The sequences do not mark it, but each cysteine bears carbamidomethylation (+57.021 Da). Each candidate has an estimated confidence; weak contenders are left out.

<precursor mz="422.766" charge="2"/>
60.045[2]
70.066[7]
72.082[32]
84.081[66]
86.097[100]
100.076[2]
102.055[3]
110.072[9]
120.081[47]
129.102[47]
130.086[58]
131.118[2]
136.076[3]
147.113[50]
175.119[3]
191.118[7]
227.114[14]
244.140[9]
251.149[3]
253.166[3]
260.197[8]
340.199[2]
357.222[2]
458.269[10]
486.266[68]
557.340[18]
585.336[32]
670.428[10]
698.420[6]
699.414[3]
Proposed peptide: SRIEVLK (0.80)
Neutral mass: 843.517 Da
Peak labels:
  60.05 a1
  72.08 imm(V)
  84.08 imm(K-NH3)
  86.10 imm(L/I)
  102.06 imm(E)
  129.10 y1-H2O
  130.09 y1-NH3
  147.11 y1
  227.11 b2-NH3
  244.14 b2
  260.20 y2
  340.20 b3-NH3
  357.22 b3
  458.27 a4
  486.27 b4
  557.34 a5
  585.34 b5
  670.43 a6
  698.42 b6

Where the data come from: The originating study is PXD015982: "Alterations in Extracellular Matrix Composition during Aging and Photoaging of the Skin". The sample analysed here came from Homo sapiens. Sample conditions: material: skin, forearm (sun-exposed); extract: cellular fraction (NaCl/CHAPS). The peptides come from proteins digested with trypsin. Measured on LTQ Orbitrap Velos.